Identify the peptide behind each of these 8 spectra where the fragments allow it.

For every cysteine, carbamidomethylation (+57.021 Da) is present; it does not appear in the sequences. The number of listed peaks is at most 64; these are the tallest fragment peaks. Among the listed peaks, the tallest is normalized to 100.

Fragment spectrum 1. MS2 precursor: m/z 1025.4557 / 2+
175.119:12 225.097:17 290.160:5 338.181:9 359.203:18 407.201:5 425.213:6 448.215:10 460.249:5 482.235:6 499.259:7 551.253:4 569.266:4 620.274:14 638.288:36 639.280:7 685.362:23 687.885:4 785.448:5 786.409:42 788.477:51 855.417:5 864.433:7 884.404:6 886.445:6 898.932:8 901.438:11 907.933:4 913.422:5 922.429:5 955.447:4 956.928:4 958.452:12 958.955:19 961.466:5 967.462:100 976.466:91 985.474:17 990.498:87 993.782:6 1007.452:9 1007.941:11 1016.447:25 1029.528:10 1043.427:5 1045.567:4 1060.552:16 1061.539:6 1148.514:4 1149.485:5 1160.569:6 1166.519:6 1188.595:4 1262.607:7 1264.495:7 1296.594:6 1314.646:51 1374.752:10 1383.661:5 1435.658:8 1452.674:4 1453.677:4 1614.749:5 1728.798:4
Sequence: HSLSGSS(ph)PGMKDTPQTPSR
Certainty: fairly high
Chemical formula: C80H133N26O33PS | Species: Mus musculus
Marked peaks: 175.119 -> y1, 359.203 -> y3, 460.249 -> y4, 685.362 -> y6, 786.409 -> y7, 901.438 -> y8, 1029.528 -> y9, 1160.569 -> y10, 1314.646 -> y12, 956.928 -> y18++, 225.097 -> b2, 338.181 -> b3, 425.213 -> b4, 482.235 -> b5, 569.266 -> b6, 1149.485 -> b11, 1264.495 -> b12, 884.404 -> y8-NH3, 1383.661 -> y13-H3PO4, 1614.749 -> y16-H3PO4, 907.933 -> y18-H3PO4++, 407.201 -> b4-H2O, 551.253 -> b6-H2O, 638.288 -> b7-H3PO4, 1166.519 -> b12-H3PO4, 976.466 -> precursor-H3PO4++, 1016.447 -> precursor-H2O++, 639.280 -> b7-H3PO4 isotope

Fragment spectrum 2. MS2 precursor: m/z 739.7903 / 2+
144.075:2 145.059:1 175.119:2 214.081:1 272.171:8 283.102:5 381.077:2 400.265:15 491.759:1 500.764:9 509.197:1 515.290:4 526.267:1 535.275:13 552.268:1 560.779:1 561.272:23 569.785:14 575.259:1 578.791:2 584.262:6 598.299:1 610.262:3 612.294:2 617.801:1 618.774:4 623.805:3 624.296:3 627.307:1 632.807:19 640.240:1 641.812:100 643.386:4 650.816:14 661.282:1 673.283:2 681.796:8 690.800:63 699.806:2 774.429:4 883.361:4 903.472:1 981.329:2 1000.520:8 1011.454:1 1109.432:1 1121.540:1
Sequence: SGS(ph)S(ph)PEMKDKPR
Certainty: fairly high
Other possibilities: S(ph)GSS(ph)PEMKDKPR [very low]
Chemical formula: C53H93N17O26P2S | Species: Mus musculus
Marked peaks (first sequence): 175.119 -> y1, 272.171 -> y2, 400.265 -> y3, 515.290 -> y4, 643.386 -> y5, 774.429 -> y6, 903.472 -> y7, 1000.520 -> y8, 500.764 -> y8++, 584.262 -> y9++, 145.059 -> b2, 491.759 -> y8-H2O++, 535.275 -> y9-H3PO4++, 575.259 -> y9-H2O++, 618.774 -> y10-H3PO4++, 214.081 -> b3-H3PO4, 381.077 -> b4-H3PO4, 981.329 -> b9-H3PO4, 1109.432 -> b10-H3PO4, 690.800 -> precursor-H3PO4++

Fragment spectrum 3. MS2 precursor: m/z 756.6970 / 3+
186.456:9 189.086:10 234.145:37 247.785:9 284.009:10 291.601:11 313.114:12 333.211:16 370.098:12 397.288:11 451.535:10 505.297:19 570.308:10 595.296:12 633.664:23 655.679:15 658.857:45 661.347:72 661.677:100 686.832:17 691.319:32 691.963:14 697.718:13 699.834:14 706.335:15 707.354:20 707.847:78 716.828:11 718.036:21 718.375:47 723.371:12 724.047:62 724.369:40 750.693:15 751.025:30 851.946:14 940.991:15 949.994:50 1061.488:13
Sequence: STT(ph)PVKEKEHSKESDATVSK
Certainty: low
Other possibilities: S(ph)TTPVKEKEHSKESDATVSK [very low]
Species: Mus musculus
Marked peaks (first sequence): 234.145 -> y2, 333.211 -> y3, 505.297 -> y5, 707.354 -> y7, 723.371 -> y13++, 851.946 -> y15++, 949.994 -> y17++, 633.664 -> y17+++, 189.086 -> b2, 370.098 -> b3, 1061.488 -> b19++, 940.991 -> y17-H2O++, 707.847 -> b12-H2O++, 724.047 -> precursor-H3PO4+++, 750.693 -> precursor-H2O+++, 751.025 -> precursor-NH3+++

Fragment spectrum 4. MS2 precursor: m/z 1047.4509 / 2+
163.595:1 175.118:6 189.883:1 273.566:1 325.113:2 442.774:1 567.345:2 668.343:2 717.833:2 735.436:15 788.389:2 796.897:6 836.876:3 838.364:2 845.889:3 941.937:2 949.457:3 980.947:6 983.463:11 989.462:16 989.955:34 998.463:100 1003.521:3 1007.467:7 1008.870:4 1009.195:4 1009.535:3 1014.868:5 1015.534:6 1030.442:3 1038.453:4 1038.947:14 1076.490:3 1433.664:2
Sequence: unknown

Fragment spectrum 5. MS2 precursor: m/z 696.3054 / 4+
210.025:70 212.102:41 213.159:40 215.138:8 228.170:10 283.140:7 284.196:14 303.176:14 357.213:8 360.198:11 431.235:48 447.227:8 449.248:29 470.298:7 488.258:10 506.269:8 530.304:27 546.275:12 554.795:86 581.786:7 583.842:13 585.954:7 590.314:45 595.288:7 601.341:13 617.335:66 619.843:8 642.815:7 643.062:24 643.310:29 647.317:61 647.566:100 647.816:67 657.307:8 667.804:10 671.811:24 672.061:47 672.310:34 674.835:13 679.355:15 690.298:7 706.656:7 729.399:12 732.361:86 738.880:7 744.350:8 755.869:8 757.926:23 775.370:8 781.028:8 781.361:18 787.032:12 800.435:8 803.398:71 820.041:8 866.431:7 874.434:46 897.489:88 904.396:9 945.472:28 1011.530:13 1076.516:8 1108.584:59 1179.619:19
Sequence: KVELS(ph)ES(ph)EEDKGSKMAAADSVQQR
Certainty: fairly high
Chemical formula: C106H182N32O49P2S | Species: Mus musculus
Marked peaks: 303.176 -> y2, 431.235 -> y3, 530.304 -> y4, 617.335 -> y5, 732.361 -> y6, 803.398 -> y7, 874.434 -> y8, 945.472 -> y9, 1076.516 -> y10, 674.835 -> y13++, 738.880 -> y14++, 228.170 -> b2, 357.213 -> b3, 470.298 -> b4, 671.811 -> precursor-H3PO4++++, 672.061 -> precursor-H3PO4++++ isotope, 672.310 -> precursor-H3PO4++++ 2nd isotope

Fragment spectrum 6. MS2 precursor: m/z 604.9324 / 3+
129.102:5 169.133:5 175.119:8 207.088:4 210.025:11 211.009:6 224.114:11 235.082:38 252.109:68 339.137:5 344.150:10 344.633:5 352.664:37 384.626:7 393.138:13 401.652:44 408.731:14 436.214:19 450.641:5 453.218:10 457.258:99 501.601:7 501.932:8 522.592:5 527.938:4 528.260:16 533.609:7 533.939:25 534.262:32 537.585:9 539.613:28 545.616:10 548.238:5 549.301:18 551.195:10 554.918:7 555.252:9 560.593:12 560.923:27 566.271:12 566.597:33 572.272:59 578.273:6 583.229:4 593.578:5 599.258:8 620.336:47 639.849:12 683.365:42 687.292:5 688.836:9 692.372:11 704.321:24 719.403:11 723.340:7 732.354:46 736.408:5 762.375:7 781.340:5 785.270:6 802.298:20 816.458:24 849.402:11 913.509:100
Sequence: NHSGS(ph)RT(ph)PPVALSSSR
Certainty: medium
Other possibilities: NHS(ph)GS(ph)RTPPVALSSSR [very low]; NHS(ph)GSRT(ph)PPVALSSSR [very low]
Species: Mus musculus
Marked peaks (first sequence): 175.119 -> y1, 436.214 -> y4, 549.301 -> y5, 620.336 -> y6, 719.403 -> y7, 816.458 -> y8, 408.731 -> y8++, 913.509 -> y9, 457.258 -> y9++, 781.340 -> y14++, 252.109 -> b2, 339.137 -> b3, 450.641 -> b7++, 688.836 -> y13-H3PO4++, 732.354 -> y14-H3PO4++, 235.082 -> b2-NH3, 802.298 -> b7-H3PO4, 401.652 -> b7-H3PO4++, 548.238 -> b10-H3PO4++, 224.114 -> a2, 572.272 -> precursor-H3PO4+++, 599.258 -> precursor-NH3+++

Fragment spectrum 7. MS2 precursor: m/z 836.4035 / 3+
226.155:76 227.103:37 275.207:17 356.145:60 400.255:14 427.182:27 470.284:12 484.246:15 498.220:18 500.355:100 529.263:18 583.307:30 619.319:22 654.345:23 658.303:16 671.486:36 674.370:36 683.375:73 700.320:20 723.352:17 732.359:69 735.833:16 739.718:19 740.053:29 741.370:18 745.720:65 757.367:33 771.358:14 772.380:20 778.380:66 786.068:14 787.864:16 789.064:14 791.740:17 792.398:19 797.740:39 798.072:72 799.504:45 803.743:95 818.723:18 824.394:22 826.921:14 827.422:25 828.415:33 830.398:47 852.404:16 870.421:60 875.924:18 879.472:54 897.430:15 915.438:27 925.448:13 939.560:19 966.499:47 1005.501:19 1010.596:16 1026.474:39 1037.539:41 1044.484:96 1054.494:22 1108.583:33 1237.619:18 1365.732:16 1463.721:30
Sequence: SSPKEEVASEPEEAAS(ph)PTTPKKK
Certainty: low
Other possibilities: SSPKEEVASEPEEAASPTT(ph)PKKK [very low]
Species: Mus musculus
Marked peaks (first sequence): 275.207 -> y2, 500.355 -> y4, 799.504 -> y7, 400.255 -> y7++, 966.499 -> y8, 1037.539 -> y9, 1108.583 -> y10, 1237.619 -> y11, 619.319 -> y11++, 1463.721 -> y13, 732.359 -> y13++, 875.924 -> y16++, 925.448 -> y17++, 1054.494 -> y19++, 778.380 -> y21+++, 529.263 -> b5, 658.303 -> b6, 757.367 -> b7, 828.415 -> b8, 915.438 -> b9, 1044.484 -> b10, 700.320 -> b13++, 735.833 -> b14++, 771.358 -> b15++, 939.560 -> y9-H3PO4, 470.284 -> y9-H3PO4++, 1010.596 -> y10-H3PO4, 1365.732 -> y13-H3PO4, 683.375 -> y13-H3PO4++, 723.352 -> y13-H2O++, 787.864 -> y14-H2O++, 826.921 -> y16-H3PO4++, 1005.501 -> y19-H3PO4++, 897.430 -> b9-H2O, 1026.474 -> b10-H2O, 803.743 -> precursor-H3PO4+++, 830.398 -> precursor-H2O+++, 226.155 -> internal PK, 227.103 -> internal EP, 356.145 -> internal EPE, 427.182 -> internal PEEA, 484.246 -> internal PKEE, 498.220 -> internal PEEAA, 583.307 -> internal PKEEV, 654.345 -> internal PKEEVA, 827.422 -> y16-H3PO4++ isotope

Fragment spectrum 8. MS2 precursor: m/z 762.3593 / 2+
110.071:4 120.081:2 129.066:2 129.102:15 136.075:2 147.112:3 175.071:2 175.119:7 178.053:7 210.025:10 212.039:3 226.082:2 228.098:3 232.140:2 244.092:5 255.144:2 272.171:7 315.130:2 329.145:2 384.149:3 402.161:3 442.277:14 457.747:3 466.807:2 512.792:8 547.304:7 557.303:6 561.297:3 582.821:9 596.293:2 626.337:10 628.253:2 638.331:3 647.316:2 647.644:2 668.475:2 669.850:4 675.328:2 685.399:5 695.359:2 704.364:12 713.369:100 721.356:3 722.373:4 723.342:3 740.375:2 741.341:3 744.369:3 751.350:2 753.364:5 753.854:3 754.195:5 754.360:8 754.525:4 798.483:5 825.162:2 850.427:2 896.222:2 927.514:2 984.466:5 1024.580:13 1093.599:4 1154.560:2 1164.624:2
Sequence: SSSAS(ph)PELKDGLPR
Certainty: high
Chemical formula: C60H103N18O26P | Species: Mus musculus
Marked peaks: 175.119 -> y1, 272.171 -> y2, 442.277 -> y4, 557.303 -> y5, 685.399 -> y6, 798.483 -> y7, 1024.580 -> y9, 512.792 -> y9++, 596.293 -> y10++, 175.071 -> b2, 255.144 -> y2-NH3, 1093.599 -> y10-H3PO4, 547.304 -> y10-H3PO4++, 582.821 -> y11-H3PO4++, 669.850 -> y13-H3PO4++, 244.092 -> b3-H2O, 315.130 -> b4-H2O, 402.161 -> b5-H3PO4, 628.253 -> b7-H3PO4, 741.341 -> b8-H3PO4, 984.466 -> b10-H3PO4, 1154.560 -> b12-H3PO4, 713.369 -> precursor-H3PO4++

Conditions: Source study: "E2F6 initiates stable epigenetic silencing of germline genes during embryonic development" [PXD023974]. Derived from Mus musculus. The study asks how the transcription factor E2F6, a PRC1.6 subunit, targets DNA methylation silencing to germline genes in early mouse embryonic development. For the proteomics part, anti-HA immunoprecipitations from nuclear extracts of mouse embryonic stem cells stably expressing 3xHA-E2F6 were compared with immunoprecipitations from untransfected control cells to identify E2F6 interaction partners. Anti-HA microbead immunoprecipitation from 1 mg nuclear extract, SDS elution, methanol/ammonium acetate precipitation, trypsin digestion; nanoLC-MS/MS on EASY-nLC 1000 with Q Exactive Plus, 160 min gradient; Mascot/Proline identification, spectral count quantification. Measurements were performed with Q Exactive Plus as the instrument.